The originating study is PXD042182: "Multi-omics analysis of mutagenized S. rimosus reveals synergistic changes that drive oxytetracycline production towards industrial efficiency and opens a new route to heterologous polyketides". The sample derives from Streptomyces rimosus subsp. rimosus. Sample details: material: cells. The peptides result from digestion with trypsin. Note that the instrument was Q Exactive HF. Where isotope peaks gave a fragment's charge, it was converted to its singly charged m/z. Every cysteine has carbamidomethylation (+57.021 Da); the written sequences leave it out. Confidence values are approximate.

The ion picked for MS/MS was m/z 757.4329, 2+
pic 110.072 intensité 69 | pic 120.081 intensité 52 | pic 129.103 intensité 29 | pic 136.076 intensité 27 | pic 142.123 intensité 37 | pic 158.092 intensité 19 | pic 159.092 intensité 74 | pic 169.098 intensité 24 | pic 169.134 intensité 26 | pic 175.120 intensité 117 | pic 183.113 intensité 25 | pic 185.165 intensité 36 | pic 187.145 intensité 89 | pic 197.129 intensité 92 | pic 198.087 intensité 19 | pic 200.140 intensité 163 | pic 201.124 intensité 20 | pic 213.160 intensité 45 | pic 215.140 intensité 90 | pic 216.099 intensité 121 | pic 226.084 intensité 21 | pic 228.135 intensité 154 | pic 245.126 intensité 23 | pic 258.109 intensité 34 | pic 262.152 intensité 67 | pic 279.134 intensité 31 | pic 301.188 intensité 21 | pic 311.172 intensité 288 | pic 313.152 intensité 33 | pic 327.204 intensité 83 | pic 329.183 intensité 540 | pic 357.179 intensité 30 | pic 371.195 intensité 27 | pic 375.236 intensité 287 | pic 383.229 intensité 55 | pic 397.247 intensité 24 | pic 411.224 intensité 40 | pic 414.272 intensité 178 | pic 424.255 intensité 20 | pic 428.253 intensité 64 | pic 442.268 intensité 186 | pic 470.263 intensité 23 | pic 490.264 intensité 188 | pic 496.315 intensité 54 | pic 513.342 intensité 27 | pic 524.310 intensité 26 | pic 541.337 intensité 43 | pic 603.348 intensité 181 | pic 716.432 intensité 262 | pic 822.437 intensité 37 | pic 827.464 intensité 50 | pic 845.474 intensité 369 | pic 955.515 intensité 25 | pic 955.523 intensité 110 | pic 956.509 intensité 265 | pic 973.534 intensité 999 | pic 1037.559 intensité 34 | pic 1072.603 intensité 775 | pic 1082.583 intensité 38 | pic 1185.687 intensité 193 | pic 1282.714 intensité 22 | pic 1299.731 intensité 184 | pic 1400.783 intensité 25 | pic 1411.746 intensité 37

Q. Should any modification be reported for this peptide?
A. No, nothing to report.

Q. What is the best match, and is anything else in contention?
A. LTNLVQELIDLSR
Confidence in the match: confident, 99%

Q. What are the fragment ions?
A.
158.092 y1-NH3
175.120 y1
183.113 internal-LS-H2O
185.165 internal-LV-CO
187.145 a2
197.129 b2-H2O
198.087 internal-TN-H2O
200.140 internal-NL-CO
201.124 internal-LS
213.160 internal-LV
215.140 b2
216.099 internal-TN
228.135 internal-NL
245.126 y2-NH3
258.109 internal-QE
262.152 y2
301.188 a3
311.172 b3-H2O
327.204 internal-NLV
329.183 b3
357.179 internal-VQE
371.195 internal-QEL
375.236 y3
414.272 a4
424.255 b4-H2O
428.253 internal-TNLV
442.268 b4
470.263 internal-LVQE
490.264 y4
513.342 a5
524.310 b5-NH3
541.337 b5
603.348 y5
716.432 y6
827.464 y7-H2O
845.474 y7
955.523 y8-H2O
956.509 y8-NH3
973.534 y8
1072.603 y9
1185.687 y10
1282.714 y11-NH3
1299.731 y11
1400.783 y12

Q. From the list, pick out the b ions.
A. b2, b3, b4 and b5.